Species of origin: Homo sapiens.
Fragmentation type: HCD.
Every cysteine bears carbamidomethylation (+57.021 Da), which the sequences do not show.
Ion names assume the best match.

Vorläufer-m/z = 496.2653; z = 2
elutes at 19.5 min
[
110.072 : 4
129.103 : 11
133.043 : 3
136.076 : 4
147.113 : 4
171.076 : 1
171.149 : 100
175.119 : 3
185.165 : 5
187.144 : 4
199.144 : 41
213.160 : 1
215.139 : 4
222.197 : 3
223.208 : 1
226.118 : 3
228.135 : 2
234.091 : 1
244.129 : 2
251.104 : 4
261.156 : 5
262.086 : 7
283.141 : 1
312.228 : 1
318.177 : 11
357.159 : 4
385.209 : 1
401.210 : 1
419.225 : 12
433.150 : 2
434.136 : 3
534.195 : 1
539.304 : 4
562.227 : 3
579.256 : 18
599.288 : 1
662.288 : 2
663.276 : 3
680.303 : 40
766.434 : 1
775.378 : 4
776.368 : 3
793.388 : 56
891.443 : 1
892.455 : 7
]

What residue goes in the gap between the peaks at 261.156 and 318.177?
A gap of 57.021 fits glycine (G), residue mass 57.021.

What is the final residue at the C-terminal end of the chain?
It is lysine (K).

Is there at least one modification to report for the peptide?
No reportable modification.

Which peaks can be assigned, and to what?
{"147.113": "y1 +K", "261.156": "y2 +N", "318.177": "y3 +G", "419.225": "y4 +T", "579.256": "y5 +C", "680.303": "y6 +T", "793.388": "y7 +I", "892.455": "y8 +V", "199.144": "b2 +VV", "312.228": "b3 +I", "129.103": "y1-18", "244.129": "y2-17", "401.210": "y4-18", "562.227": "y5-17", "662.288": "y6-18", "663.276": "y6-17", "775.378": "y7-18", "776.368": "y7-17", "171.149": "a2", "185.165": "int. VI-28", "187.144": "int. IT-28", "213.160": "int. VI", "215.139": "int. IT", "234.091": "int. TC-28", "262.086": "int. TC", "433.150": "int. CTGN", "133.043": "Imm-C(cam)"}

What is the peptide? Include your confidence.
VVITCTGNK
Probability: 0.99
Other contenders: none found

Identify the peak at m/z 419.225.
You are looking at y4 at m/z 419.225, which corresponds to the last 4 residues (TGNK), charge 1+.